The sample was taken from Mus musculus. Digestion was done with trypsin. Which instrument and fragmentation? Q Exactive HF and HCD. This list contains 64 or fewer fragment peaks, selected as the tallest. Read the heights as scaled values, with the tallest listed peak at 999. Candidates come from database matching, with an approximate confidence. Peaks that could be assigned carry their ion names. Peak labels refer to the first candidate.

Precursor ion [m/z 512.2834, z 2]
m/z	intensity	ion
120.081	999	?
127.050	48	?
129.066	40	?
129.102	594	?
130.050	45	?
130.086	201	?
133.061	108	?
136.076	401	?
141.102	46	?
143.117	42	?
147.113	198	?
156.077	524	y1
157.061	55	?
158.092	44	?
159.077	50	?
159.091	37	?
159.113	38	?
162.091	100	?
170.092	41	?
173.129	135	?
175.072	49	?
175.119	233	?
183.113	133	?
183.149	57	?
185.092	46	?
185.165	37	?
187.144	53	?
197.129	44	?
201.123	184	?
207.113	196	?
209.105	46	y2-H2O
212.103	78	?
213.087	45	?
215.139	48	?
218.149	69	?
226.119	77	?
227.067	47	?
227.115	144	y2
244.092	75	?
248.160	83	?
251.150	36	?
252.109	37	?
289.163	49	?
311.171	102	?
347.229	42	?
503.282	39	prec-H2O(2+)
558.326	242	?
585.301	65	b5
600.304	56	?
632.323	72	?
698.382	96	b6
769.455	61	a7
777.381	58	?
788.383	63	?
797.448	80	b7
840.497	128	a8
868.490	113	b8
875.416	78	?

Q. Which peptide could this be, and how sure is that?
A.
  RLEGELVAH (prob. 98%)